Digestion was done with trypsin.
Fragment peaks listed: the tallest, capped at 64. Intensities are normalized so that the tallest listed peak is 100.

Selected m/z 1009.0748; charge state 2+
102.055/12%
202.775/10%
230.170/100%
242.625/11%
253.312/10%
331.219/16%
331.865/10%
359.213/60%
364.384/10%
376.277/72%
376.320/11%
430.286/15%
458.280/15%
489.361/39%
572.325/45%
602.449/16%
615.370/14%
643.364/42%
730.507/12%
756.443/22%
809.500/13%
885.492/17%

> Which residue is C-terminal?
Lysine, K.

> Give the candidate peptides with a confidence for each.
[TMT6plex]-EVNALEC[Carbamidomethyl]EIQLLK[TMT6plex] (confidence 0.99)

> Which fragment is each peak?
- 102.055: imm(E)
- 230.170: whole tag
- 331.219: a1
- 359.213: b1
- 376.277: y1
- 430.286: a2
- 458.280: b2
- 489.361: y2
- 572.325: b3
- 602.449: y3
- 615.370: a4
- 643.364: b4
- 730.507: y4
- 756.443: b5
- 885.492: b6

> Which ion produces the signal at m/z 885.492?
At m/z 885.492: b6, corresponding to the first 6 residues (EVNALE), charge 1+.

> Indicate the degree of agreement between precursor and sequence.
Since the calculated m/z is 1009.0738, the error works out to +1.0 ppm.

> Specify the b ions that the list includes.
b1, b2, b3, b4, b5 and b6.

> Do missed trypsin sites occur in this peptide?
None present.